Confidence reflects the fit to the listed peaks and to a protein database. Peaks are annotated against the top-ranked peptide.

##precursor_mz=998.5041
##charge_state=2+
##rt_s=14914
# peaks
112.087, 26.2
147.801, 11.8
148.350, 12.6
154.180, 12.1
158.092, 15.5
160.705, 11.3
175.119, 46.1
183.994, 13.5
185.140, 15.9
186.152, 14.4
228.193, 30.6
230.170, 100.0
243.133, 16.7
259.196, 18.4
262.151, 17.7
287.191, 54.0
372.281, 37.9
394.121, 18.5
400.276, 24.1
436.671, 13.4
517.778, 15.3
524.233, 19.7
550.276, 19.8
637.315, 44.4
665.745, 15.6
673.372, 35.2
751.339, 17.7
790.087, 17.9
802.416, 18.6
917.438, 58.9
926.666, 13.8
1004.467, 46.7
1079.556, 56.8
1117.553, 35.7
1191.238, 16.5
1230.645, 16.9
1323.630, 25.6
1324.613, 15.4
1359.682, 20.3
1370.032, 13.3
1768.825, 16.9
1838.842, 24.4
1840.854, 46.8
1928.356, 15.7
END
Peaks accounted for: 112.087 imm. R-NH3, 158.092 y1-NH3, 175.119 y1, 230.170 whole tag, 243.133 int. IE, 259.196 a1, 262.151 y2, 287.191 b1, 372.281 a2, 394.121 y3-NH3, 400.276 b2, 524.233 y4, 637.315 y5, 673.372 b5, 802.416 b6, 917.438 b7, 1004.467 b8, 1079.556 y9, 1117.553 b9, 1230.645 b10, 1323.630 y11, 1359.682 b11
Peptide: (tmt)-GLGTDEDSLIEIIC(mmts)SR
Probability correct: 99%
Chemical formula: C80[13C]4H143N20[15N]O30S2 | Measured neutral mass: 1994.994 Da

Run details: Derived from Oryctolagus cuniculus. The digest was prepared with trypsin. Fragmentation by HCD; spectra measured on Q Exactive.